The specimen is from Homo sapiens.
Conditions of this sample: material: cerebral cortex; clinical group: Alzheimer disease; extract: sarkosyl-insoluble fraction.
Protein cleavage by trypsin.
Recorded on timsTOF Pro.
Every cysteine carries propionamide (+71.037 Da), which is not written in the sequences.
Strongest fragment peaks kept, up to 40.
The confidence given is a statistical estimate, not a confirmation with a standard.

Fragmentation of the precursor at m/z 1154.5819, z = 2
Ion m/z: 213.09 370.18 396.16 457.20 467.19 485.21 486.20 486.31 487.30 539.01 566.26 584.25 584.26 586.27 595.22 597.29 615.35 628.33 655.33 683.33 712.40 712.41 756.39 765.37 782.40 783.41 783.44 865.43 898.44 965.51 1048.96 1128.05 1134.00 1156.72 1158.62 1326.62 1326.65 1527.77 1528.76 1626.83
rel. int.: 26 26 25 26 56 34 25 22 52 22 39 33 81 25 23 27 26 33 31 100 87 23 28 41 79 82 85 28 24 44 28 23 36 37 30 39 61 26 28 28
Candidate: DPNSAVVVTVGDELEAPEPITR, fairly confident
PTMs: none | Chemical formula: C99H162N26O37 | Theoretical neutral mass: 2307.1594 Da | Precursor mass error: -4.4 ppm | Matched intensity: 54% | Backbone bonds with an ion: 10 of 21 | Species: Homo sapiens
Fragment assignments: b7 at 683.33; y6 at 712.40; y7 at 783.44; b6 at 584.26; b8 at 782.40; y12 at 1326.65; b5-H2O at 467.19; b10-NH3 at 965.51; b8-NH3 at 765.37; b6-H2O at 566.26; b5 at 485.21; y12-NH3²⁺ at 655.33; b9-H2O at 865.43; b2 at 213.09; y5 at 615.35; b4-H2O at 396.16; y4 at 486.31